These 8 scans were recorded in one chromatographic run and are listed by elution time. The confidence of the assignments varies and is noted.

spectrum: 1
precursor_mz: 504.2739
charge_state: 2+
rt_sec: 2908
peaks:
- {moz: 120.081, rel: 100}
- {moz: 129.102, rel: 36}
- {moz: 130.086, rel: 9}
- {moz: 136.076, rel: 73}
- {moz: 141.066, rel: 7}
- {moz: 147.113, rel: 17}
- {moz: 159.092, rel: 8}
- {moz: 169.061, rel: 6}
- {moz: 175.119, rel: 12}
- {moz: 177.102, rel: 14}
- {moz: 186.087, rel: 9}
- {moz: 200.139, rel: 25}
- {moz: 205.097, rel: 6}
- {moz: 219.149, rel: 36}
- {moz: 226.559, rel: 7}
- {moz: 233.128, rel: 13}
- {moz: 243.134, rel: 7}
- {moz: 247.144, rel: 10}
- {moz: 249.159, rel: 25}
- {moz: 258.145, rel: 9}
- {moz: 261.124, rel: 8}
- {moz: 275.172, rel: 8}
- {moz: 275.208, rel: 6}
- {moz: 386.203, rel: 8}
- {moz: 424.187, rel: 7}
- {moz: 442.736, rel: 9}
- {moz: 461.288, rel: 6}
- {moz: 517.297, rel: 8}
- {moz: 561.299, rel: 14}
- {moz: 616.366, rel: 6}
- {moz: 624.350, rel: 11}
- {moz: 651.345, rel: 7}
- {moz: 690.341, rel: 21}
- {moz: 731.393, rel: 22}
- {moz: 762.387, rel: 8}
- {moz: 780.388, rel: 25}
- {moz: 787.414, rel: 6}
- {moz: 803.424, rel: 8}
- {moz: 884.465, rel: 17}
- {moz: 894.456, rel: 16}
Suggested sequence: IYDVLEQK
Confidence: 0.99
Chemical formula: C46H74N10O15
Theoretical neutral mass: 1006.5335 Da
Precursor error: -0.3 ppm
Matched intensity: 36%
Organism: Fervidobacterium pennivorans
Observed mass: 1006.533 Da
Order not fixed by the main ion series: L5-E6
Fragment annotation: 147.11 -> y1; 275.17 -> y2; 517.30 -> y4; 616.37 -> y5; 731.39 -> y6; 894.46 -> y7; 129.10 -> y1-H2O; 130.09 -> y1-NH3; 258.15 -> y2-NH3; 386.20 -> y3-H2O; 249.16 -> a2; 136.08 -> immonium Y

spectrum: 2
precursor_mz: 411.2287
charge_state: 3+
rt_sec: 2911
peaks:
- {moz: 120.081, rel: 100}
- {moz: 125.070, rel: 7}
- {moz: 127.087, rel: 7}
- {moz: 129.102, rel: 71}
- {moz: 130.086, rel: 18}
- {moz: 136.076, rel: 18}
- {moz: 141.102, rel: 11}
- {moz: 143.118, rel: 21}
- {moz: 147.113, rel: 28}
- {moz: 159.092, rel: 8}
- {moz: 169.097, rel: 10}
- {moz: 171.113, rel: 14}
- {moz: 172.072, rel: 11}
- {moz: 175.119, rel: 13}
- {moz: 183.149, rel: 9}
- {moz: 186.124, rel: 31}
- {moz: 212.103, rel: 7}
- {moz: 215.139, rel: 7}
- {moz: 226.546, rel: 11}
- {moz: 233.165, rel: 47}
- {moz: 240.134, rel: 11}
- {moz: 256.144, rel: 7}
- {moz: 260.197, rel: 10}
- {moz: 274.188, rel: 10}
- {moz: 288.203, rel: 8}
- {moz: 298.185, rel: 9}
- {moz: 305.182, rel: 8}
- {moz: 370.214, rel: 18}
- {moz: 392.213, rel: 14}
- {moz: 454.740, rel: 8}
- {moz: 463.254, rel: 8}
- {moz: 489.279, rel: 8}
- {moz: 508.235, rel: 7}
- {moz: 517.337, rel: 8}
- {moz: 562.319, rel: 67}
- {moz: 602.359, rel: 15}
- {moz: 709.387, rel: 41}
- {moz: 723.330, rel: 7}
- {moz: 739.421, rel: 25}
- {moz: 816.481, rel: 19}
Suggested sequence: MNGIDAIKEIK
Confidence: 0.85
Other candidates: another sequence or form (prob. 0.15)
Chemical formula: C53H94N14O17S
Theoretical neutral mass: 1230.6642 Da
Precursor error: +0.1 ppm
Matched intensity: 20%
Organism: Fervidobacterium pennivorans
Observed mass: 1230.664 Da
Order not fixed by the main ion series: M1-I4, D5-I7, K8-E9
Fragment annotation: 147.11 -> y1; 260.20 -> y2; 517.34 -> y4; 816.48 -> y7; 129.10 -> y1-H2O; 130.09 -> y1-NH3

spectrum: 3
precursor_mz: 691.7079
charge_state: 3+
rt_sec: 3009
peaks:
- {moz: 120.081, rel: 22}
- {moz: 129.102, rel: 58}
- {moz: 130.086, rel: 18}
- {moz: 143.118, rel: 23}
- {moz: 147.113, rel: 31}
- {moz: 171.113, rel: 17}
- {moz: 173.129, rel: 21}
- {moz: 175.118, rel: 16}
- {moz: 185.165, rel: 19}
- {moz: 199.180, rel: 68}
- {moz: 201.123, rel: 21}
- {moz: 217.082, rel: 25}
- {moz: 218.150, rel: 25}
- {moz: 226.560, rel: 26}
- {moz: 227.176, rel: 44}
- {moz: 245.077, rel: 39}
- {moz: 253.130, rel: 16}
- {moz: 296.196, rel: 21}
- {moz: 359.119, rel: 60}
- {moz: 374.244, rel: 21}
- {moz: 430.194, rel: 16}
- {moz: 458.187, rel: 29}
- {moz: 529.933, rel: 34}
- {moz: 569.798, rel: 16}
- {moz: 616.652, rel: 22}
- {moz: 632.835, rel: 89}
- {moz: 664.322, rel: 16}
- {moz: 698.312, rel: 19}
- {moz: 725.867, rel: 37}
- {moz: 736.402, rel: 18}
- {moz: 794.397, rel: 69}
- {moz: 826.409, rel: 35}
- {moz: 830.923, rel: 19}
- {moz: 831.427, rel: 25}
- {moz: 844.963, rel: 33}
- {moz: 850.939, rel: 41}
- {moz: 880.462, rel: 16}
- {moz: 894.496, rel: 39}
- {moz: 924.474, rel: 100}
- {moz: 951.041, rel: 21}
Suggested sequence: VTLVANENYW[+15.9949]REPPKLK
Confidence: 0.30
Other candidates: another sequence or form (prob. 0.70)
Observed mass: 2072.102 Da
Fragment annotation: 147.11 -> y1; 830.92 -> y13^2; 880.46 -> y14^2; 201.12 -> b2; 129.10 -> y1-H2O; 130.09 -> y1-NH3; 296.20 -> b3-H2O; 173.13 -> a2; 831.43 -> y13^2 M+1

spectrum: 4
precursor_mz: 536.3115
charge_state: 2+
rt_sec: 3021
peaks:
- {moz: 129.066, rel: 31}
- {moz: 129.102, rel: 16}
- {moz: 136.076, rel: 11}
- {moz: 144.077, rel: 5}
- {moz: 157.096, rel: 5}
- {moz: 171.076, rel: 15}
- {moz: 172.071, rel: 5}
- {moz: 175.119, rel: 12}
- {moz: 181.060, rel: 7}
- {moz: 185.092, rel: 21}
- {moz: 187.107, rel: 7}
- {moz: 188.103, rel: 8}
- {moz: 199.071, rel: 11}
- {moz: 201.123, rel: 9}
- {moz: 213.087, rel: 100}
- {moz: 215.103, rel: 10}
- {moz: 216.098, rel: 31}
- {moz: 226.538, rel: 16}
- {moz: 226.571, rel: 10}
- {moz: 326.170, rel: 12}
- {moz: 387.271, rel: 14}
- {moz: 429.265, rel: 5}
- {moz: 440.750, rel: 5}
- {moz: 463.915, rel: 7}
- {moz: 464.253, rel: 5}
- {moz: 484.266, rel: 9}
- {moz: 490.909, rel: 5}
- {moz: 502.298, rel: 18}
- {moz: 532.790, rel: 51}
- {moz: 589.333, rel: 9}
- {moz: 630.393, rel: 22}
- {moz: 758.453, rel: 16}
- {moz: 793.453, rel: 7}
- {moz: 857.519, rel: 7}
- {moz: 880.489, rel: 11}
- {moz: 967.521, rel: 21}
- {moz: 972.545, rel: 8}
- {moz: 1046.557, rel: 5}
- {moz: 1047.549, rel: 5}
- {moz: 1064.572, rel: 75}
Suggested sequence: VDVQDIVRK
Confidence: 0.85
Other candidates: another sequence or form (prob. 0.15)
Chemical formula: C46H82N14O15
Theoretical neutral mass: 1070.6084 Da
Precursor error: +0.0 ppm
Matched intensity: 14%
Organism: Fervidobacterium pennivorans
Observed mass: 1070.608 Da
Order not fixed by the main ion series: D5-K9
Fragment annotation: 630.39 -> y5; 758.45 -> y6; 857.52 -> y7; 429.27 -> y7^2; 972.55 -> y8; 215.10 -> b2; 129.10 -> y1-H2O; 187.11 -> a2

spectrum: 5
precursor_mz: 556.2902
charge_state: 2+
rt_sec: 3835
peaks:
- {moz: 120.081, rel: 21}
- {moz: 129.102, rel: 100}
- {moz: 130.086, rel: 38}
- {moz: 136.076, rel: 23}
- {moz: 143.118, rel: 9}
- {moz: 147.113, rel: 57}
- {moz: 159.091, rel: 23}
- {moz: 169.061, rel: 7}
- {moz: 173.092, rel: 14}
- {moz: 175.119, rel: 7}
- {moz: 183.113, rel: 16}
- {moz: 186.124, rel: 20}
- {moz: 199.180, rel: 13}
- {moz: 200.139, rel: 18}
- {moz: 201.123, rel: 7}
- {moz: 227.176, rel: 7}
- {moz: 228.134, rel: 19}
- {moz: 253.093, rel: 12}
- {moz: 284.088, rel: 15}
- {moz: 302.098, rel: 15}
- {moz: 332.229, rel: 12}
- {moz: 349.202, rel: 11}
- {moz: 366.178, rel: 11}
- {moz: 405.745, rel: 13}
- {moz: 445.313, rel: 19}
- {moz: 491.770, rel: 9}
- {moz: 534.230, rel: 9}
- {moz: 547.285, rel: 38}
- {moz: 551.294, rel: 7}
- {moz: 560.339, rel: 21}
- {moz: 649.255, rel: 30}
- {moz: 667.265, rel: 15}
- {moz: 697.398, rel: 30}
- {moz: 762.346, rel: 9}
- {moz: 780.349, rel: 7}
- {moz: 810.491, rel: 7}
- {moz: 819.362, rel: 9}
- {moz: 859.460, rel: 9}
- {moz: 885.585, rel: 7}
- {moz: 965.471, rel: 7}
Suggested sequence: EGDIHDIGKK
Confidence: 0.99
Chemical formula: C47H78N14O17
Theoretical neutral mass: 1110.5669 Da
Precursor error: -1.0 ppm
Matched intensity: 71%
Organism: Fervidobacterium pennivorans
Observed mass: 1110.566 Da
Order not fixed by the main ion series: G2-D3, G8-K9
Fragment annotation: 147.11 -> y1; 332.23 -> y3; 445.31 -> y4; 560.34 -> y5; 697.40 -> y6; 349.20 -> y6^2; 405.75 -> y7^2; 491.77 -> y9^2; 302.10 -> b3; 667.27 -> b6; 780.35 -> b7; 965.47 -> b9; 129.10 -> y1-H2O; 130.09 -> y1-NH3; 169.06 -> b2-H2O; 284.09 -> b3-H2O; 534.23 -> b5-H2O; 649.26 -> b6-H2O; 762.35 -> b7-H2O; 819.36 -> b8-H2O; 547.29 -> parent-H2O^2; 186.12 -> int. GK; 253.09 -> int. HD; 366.18 -> int. DIH

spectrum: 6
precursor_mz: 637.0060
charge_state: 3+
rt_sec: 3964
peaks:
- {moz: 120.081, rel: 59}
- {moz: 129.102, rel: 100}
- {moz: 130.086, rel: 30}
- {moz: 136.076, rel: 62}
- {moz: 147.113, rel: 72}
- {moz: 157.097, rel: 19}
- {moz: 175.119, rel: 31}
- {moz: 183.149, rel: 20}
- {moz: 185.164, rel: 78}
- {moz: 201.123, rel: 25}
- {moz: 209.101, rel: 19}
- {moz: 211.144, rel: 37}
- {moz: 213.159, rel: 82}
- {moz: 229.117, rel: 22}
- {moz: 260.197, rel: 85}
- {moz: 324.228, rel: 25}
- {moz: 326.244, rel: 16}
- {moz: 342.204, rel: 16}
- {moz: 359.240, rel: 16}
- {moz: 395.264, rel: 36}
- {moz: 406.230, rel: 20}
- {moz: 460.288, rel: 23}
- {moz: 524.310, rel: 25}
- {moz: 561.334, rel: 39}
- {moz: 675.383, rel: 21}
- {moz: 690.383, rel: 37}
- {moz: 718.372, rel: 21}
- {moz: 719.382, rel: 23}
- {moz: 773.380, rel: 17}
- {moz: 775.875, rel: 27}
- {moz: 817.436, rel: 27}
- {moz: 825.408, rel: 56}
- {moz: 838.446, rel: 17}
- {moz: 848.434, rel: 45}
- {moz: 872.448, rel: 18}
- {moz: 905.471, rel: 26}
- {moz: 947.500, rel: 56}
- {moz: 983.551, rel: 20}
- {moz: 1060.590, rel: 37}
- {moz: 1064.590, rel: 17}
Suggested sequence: VGEDEHSVGLREILDIK
Confidence: 0.90
Chemical formula: C82H137N23O29
Theoretical neutral mass: 1907.9953 Da
Precursor error: +0.5 ppm
Matched intensity: 28%
Organism: Fervidobacterium pennivorans
Observed mass: 1907.996 Da
Order not fixed by the main ion series: E3-D15
Fragment annotation: 147.11 -> y1; 260.20 -> y2; 905.47 -> y16^2; 157.10 -> b2; 825.41 -> b15^2; 130.09 -> y1-NH3; 129.10 -> a2; 342.20 -> int. ILD

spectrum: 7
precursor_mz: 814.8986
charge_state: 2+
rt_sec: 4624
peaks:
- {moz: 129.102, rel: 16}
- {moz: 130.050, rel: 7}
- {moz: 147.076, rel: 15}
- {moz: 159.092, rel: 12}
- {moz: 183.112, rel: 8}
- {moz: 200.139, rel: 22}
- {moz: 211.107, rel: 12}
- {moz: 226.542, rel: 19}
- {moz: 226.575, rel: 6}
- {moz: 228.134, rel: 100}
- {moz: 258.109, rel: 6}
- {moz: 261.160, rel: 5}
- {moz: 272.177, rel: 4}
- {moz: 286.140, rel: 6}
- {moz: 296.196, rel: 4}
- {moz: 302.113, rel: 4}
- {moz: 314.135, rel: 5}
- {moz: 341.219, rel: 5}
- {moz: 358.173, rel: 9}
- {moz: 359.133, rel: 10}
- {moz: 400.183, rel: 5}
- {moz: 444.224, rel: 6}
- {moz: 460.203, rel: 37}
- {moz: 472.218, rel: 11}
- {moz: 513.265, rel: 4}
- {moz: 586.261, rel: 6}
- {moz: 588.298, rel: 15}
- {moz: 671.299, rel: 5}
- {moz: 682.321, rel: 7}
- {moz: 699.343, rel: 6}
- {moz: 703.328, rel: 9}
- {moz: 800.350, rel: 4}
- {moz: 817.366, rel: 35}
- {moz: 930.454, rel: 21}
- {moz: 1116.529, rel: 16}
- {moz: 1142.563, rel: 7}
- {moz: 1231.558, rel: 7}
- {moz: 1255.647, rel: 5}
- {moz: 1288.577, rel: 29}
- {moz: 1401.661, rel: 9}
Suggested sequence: INIGDWINDKPSEQ
Confidence: 0.99
Chemical formula: C71H109N19O25
Theoretical neutral mass: 1627.7842 Da
Precursor error: -1.0 ppm
Matched intensity: 81%
Organism: Fervidobacterium pennivorans
Observed mass: 1627.783 Da
Order not fixed by the main ion series: I1-N2, P11-E13
Fragment annotation: 147.08 -> y1; 460.20 -> y4; 588.30 -> y5; 703.33 -> y6; 817.37 -> y7; 930.45 -> y8; 1116.53 -> y9; 1231.56 -> y10; 1288.58 -> y11; 1401.66 -> y12; 228.13 -> b2; 341.22 -> b3; 513.27 -> b5; 699.34 -> b6; 130.05 -> y1-NH3; 258.11 -> y2-H2O; 400.18 -> y7-H2O^2; 211.11 -> b2-NH3; 682.32 -> b6-NH3; 200.14 -> a2; 286.14 -> int. IGD; 302.11 -> int. DW; 314.14 -> int. PSE; 358.17 -> int. NDK; 359.13 -> int. GDW; 472.22 -> int. IGDW; 159.09 -> immonium W

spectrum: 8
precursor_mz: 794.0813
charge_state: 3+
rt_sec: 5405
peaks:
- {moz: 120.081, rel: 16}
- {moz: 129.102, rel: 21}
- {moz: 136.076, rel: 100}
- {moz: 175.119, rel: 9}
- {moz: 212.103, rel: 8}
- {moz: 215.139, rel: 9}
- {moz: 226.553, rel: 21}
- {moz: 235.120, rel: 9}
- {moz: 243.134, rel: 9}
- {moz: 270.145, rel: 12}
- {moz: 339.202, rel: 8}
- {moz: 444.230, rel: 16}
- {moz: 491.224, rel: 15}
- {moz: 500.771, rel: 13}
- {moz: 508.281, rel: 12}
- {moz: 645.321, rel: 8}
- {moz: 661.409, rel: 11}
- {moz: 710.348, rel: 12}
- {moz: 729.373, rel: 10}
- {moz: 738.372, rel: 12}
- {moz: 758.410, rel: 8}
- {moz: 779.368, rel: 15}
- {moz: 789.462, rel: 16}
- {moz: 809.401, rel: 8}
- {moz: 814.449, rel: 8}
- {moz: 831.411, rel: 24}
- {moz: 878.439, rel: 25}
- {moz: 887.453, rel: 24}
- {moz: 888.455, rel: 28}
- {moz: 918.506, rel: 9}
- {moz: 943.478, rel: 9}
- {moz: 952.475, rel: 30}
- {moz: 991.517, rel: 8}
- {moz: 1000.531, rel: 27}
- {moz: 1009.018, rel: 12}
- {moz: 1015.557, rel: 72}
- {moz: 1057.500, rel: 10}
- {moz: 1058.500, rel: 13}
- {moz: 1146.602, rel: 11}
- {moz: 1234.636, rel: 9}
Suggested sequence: HHIAWIELYAMPEGAPYILR
Confidence: 0.99
Chemical formula: C113H166N28O27S
Theoretical neutral mass: 2379.2198 Da
Precursor error: +1.0 ppm
Matched intensity: 52%
Organism: Fervidobacterium pennivorans
Observed mass: 2379.222 Da
Order not fixed by the main ion series: H1-W5, Y9-A10, G14-A15, P16-L19
Fragment annotation: 175.12 -> y1; 661.41 -> y5; 789.46 -> y7; 918.51 -> y8; 1015.56 -> y9; 508.28 -> y9^2; 1146.60 -> y10; 645.32 -> b5; 758.41 -> b6; 887.45 -> b7; 444.23 -> b7^2; 1000.53 -> b8; 500.77 -> b8^2; 1234.64 -> b10; 215.14 -> int. IE-CO; 243.13 -> int. IE; 136.08 -> immonium Y

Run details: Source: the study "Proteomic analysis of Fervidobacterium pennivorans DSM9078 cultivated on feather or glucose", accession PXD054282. Material from Fervidobacterium pennivorans DSM 9078 was analysed. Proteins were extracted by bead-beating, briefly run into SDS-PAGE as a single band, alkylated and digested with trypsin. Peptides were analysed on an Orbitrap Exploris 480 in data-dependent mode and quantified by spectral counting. Sample conditions: strain: DSM 9078; genome: CP003260. Enzyme: trypsin. MS/MS acquired on Orbitrap Exploris 480.